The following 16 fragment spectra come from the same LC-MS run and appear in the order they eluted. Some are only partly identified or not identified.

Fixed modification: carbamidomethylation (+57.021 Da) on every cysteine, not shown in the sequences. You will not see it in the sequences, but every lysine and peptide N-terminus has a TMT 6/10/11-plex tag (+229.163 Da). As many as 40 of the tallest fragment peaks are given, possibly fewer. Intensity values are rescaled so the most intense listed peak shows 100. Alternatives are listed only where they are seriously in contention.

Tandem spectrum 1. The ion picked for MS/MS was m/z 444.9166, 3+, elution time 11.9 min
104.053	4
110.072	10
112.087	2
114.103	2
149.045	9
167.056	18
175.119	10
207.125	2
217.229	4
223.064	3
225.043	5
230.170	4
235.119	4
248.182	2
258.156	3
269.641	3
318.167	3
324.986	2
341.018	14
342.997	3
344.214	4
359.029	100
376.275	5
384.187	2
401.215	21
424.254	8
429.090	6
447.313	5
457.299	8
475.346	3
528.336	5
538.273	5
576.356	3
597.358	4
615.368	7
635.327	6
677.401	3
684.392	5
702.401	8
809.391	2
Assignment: GHMTTEAK
Est. probability: 90%
Modifications: only the fixed ones
Fragment annotation: 110.072 = Imm-H, 424.254 = b2, 447.313 = y2, 376.275 = y1, 230.170 = intact tag, 104.053 = Imm-M, 576.356 = y3, 677.401 = y4

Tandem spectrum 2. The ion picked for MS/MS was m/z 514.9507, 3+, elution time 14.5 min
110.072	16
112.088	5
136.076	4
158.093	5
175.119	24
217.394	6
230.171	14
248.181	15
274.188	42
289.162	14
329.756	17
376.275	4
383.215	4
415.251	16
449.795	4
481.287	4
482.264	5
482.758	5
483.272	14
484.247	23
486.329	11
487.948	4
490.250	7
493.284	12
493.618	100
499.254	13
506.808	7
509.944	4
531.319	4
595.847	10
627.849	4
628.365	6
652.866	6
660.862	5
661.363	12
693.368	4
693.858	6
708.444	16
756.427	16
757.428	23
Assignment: KVM(+15.99)EYENR
Est. probability: 90%
Modifications: oxidation on M3
Fragment annotation: 493.618 = parent-64^3, 175.119 = y1, 289.162 = y2, 230.171 = intact tag, 158.093 = y1-17, 112.088 = Imm-R-17, 627.849 = b6^2, 136.076 = Imm-Y

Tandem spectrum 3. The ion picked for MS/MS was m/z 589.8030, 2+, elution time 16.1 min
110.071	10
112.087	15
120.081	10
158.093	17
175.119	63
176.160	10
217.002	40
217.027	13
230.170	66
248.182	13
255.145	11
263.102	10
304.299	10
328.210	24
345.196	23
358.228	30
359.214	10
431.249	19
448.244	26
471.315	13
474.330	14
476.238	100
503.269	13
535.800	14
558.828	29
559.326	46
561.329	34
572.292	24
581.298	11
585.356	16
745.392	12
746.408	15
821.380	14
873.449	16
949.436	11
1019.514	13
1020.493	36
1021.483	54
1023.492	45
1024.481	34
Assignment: QINCQMR
Est. probability: 99%
Modifications: only the fixed ones
Fragment annotation: 230.170 = intact tag, 175.119 = y1, 358.228 = b1, 158.093 = y1-17, 585.356 = b3, 873.449 = b5, 112.087 = Imm-R-17, 821.380 = y6, 471.315 = b2, 745.392 = b4, 581.298 = parent-17^2

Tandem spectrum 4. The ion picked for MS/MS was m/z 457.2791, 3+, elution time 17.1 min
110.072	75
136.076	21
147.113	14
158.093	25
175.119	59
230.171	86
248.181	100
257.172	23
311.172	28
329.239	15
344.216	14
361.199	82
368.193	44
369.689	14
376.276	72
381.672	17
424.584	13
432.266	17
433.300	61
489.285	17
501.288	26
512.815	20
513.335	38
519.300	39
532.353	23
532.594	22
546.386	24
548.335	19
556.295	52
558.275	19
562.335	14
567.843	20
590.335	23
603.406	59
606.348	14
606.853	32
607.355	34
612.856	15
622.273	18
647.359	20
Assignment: RPLPEGDK
Est. probability: 60%
Fragment annotation: 230.171 = intact tag, 376.276 = y1

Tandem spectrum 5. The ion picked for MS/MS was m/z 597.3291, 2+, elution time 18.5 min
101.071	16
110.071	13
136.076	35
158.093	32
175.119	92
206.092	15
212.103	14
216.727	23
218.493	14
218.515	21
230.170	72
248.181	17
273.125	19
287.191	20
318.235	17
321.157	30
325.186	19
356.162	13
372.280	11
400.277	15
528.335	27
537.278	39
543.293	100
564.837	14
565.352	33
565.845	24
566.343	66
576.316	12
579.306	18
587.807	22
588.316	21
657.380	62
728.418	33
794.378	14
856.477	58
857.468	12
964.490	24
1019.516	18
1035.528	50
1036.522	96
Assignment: GLQEAQYR
Est. probability: 99%
Modifications: only the fixed ones
Fragment annotation: 175.119 = y1, 230.170 = intact tag, 657.380 = b4, 856.477 = b6, 537.278 = y4, 136.076 = Imm-Y, 728.418 = b5, 158.093 = y1-17, 321.157 = y2-17, 528.335 = b3, 588.316 = parent-18^2, 287.191 = b1, 101.071 = Imm-Q, 400.277 = b2, 794.378 = y6, 372.280 = a2

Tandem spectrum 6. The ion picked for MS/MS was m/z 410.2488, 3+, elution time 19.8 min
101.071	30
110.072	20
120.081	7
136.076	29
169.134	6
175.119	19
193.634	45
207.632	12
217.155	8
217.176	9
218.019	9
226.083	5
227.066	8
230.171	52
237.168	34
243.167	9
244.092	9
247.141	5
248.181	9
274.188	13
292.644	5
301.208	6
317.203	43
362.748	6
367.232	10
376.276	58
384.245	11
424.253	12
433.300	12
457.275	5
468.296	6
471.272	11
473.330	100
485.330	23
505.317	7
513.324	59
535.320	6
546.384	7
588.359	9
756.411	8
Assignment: GVSPADPK
Est. probability: 60%
Fragment annotation: 473.330 = y2, 376.276 = y1, 230.171 = intact tag, 237.168 = y2^2, 588.359 = y3, 756.411 = b6

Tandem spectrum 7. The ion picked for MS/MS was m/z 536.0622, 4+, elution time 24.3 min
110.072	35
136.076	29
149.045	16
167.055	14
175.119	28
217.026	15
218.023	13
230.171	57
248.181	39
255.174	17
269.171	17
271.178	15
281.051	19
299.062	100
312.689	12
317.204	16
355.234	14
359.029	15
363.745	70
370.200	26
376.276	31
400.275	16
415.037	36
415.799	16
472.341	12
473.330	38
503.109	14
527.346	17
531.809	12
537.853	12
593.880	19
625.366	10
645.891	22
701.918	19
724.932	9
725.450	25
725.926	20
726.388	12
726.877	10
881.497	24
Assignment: LGHSDSEDQLKPK
Est. probability: 99%
Modifications: only the fixed ones
Fragment annotation: 230.171 = intact tag, 473.330 = y2, 110.072 = Imm-H, 376.276 = y1, 370.200 = b5^2, 701.918 = y8^2, 593.880 = y6^2, 269.171 = b3^2, 415.799 = y3^2, 400.275 = b2, 312.689 = b4^2, 531.809 = parent-17^4, 472.341 = y4^2

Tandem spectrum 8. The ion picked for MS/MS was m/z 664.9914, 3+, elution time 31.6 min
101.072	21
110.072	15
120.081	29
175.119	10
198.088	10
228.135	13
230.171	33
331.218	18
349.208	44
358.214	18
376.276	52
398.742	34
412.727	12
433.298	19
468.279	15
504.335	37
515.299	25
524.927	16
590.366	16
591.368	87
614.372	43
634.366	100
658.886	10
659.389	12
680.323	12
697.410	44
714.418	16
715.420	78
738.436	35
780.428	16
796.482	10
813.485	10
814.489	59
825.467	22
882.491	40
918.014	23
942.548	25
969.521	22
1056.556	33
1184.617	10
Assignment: THLQDCTEVTCMIR
Est. probability: 90%
Modifications: only the fixed ones
Fragment annotation: 230.171 = intact tag, 101.072 = Imm-Q, 331.218 = b1, 110.072 = Imm-H, 468.279 = b2, 412.727 = b5^2, 680.323 = y5, 175.119 = y1

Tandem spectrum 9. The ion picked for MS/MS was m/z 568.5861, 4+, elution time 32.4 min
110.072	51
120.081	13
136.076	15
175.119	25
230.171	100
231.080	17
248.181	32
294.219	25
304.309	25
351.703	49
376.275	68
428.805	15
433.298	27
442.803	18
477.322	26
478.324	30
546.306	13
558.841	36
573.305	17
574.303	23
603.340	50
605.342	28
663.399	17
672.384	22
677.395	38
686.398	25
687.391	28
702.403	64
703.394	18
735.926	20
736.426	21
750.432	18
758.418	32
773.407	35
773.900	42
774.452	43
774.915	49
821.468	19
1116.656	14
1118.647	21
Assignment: SKEEIAPGTVVPGDGK
Est. probability: 90%
Modifications: only the fixed ones
Fragment annotation: 230.171 = intact tag, 376.275 = y1, 702.403 = y5, 351.703 = y5^2, 677.395 = b9-18^2, 558.841 = b6^2, 605.342 = y4, 433.298 = y2, 686.398 = b9^2, 736.426 = b10^2+i, 735.926 = b10^2, 1116.656 = b6

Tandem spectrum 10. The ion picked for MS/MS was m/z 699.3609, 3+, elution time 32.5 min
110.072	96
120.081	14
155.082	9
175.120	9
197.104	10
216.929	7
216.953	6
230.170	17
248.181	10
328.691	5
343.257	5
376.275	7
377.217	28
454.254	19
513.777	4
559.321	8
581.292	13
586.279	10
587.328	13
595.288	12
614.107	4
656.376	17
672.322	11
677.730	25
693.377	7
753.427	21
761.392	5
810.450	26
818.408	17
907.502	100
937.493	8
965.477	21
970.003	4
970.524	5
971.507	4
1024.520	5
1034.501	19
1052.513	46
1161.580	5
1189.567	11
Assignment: IEDSSGFSHPGPPPLSSR
Est. probability: 99%
Modifications: only the fixed ones
Fragment annotation: 907.502 = y9, 110.072 = Imm-H, 1052.513 = b8, 377.217 = y7^2, 810.450 = y8, 753.427 = y7, 965.477 = b7, 454.254 = y9^2, 1034.501 = b8-18, 656.376 = y6, 230.170 = intact tag, 818.408 = b6, 120.081 = Imm-F, 587.328 = b3, 595.288 = b9^2, 1189.567 = b9, 672.322 = b11^2, 586.279 = b9-18^2, 155.082 = int PG, 175.120 = y1, 559.321 = y5, 328.691 = y6^2, 1024.520 = a8, 761.392 = b5, 343.257 = b1, 1161.580 = a9, 513.777 = y10-18^2

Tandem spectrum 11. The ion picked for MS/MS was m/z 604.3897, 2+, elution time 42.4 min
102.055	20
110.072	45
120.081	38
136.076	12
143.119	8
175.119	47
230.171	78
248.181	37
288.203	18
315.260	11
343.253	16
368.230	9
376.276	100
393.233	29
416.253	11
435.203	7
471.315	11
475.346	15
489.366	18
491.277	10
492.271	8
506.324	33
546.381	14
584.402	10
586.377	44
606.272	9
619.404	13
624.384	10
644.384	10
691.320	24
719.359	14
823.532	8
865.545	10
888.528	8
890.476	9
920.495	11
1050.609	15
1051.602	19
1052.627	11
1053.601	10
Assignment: IQIPAAPIR
Est. probability: 99%
Modifications: only the fixed ones
Fragment annotation: 230.171 = intact tag, 175.119 = y1, 288.203 = y2, 343.253 = b1, 315.260 = a1, 471.315 = b2, 584.402 = b3, 624.384 = y6, 368.230 = y3-17, 823.532 = b6

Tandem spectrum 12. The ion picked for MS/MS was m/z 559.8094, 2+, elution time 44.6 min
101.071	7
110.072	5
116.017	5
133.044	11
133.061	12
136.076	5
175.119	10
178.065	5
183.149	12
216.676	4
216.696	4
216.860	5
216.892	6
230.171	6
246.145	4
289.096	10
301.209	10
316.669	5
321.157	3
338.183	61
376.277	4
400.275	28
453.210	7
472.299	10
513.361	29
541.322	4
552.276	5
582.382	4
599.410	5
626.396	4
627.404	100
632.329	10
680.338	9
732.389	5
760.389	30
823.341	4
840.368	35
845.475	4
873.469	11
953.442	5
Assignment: EICQLLN
Est. probability: 99%
Modifications: only the fixed ones
Fragment annotation: 760.389 = b4, 133.061 = y1, 873.469 = b5, 133.044 = Imm-C(cam), 472.299 = b2, 632.329 = b3, 101.071 = Imm-Q, 230.171 = intact tag, 732.389 = a4, 246.145 = y2, 845.475 = a5
Another precursor seems to contribute: AVLNPLCQVDYR, charge 3, m/z 559.64; its peaks: 175.119 = y1, 338.183 = y2, 400.275 = b2, 453.210 = y3, 513.361 = b3, 552.276 = y4, 627.404 = b4, 680.338 = y5, 840.368 = y6

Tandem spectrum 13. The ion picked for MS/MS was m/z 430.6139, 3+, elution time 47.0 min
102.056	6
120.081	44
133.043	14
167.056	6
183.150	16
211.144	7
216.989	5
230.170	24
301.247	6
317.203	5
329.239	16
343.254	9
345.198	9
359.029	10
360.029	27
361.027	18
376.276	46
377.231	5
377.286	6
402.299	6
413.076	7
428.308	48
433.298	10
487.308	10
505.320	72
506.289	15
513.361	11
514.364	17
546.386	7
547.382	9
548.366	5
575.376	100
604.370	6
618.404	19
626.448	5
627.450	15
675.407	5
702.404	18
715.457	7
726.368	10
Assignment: VVFPLEK
Est. probability: 99%
Modifications: only the fixed ones
Fragment annotation: 575.376 = b3, 505.320 = y2, 428.308 = b2, 376.276 = y1, 120.081 = Imm-F, 230.170 = intact tag, 618.404 = y3, 183.150 = int PL-28, 329.239 = b1, 487.308 = y2-18, 547.382 = a3, 715.457 = y4, 211.144 = int PL, 102.056 = Imm-E, 301.247 = a1

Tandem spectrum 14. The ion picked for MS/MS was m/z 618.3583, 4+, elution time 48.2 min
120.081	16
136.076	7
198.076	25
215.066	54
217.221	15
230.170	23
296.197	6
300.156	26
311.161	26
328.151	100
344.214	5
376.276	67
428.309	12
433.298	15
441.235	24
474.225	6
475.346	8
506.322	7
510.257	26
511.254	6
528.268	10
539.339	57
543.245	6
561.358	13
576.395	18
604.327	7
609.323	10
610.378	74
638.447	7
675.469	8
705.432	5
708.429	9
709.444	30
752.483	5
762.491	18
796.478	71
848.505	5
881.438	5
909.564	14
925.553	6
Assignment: VVPINTPTAAVDQNLFQGK
Est. probability: 90%
Modifications: only the fixed ones
Fragment annotation: 376.276 = y1, 230.170 = intact tag, 120.081 = Imm-F, 433.298 = y2, 561.358 = y3, 428.309 = b2, 708.429 = y4, 638.447 = b4, 752.483 = b5

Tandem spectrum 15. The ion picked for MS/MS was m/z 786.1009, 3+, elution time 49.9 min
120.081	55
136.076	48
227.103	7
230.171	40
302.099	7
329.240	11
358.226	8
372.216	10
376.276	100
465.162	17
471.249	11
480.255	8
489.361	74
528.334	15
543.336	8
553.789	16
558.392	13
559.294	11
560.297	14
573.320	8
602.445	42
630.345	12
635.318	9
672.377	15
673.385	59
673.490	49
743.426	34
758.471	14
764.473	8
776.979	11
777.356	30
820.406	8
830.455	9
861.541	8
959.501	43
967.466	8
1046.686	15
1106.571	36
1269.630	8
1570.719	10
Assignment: QSQGISEFYADDIALLK
Est. probability: 99%
Modifications: only the fixed ones
Fragment annotation: 376.276 = y1, 489.361 = y2, 120.081 = Imm-F, 673.490 = y4, 136.076 = Imm-Y, 959.501 = b7, 602.445 = y3, 230.171 = intact tag, 1106.571 = b8, 743.426 = b5, 465.162 = int YADD, 630.345 = b4, 1570.719 = b12, 830.455 = b6, 573.320 = b3, 358.226 = b1, 1269.630 = b9, 302.099 = int ADD

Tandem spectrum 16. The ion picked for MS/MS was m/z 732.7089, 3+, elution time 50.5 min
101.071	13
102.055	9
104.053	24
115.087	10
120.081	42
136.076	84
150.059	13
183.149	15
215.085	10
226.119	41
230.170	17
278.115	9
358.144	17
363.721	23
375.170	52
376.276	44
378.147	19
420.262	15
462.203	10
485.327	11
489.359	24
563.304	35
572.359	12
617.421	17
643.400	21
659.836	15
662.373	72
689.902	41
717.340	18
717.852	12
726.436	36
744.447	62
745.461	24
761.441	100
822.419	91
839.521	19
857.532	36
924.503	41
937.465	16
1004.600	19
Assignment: AALSATIFSEGQTLDSPQM
Est. probability: 99%
Modifications: only the fixed ones
Fragment annotation: 744.447 = b6, 375.170 = y3, 120.081 = Imm-F, 857.532 = b7, 726.436 = b6-18, 104.053 = Imm-M, 643.400 = b5, 1004.600 = b8, 839.521 = b7-18, 230.170 = intact tag, 358.144 = y3-17, 101.071 = Imm-Q, 150.059 = y1, 572.359 = b4, 485.327 = b3, 462.203 = y4, 278.115 = y2, 102.055 = Imm-E

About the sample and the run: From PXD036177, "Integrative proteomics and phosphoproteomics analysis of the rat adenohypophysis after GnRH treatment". The sample comes from Rattus norvegicus. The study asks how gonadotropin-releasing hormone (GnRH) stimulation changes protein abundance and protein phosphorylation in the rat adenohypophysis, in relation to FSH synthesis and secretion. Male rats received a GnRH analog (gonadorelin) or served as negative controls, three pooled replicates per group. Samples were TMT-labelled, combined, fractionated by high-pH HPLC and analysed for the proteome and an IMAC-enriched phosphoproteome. The sample: material: adenohypophysis; multiplexed conditions: negative control and GnRH (gonadorelin) treated. Digestion was done with trypsin. Instrument used: Q Exactive HF. Fragmentation used: HCD.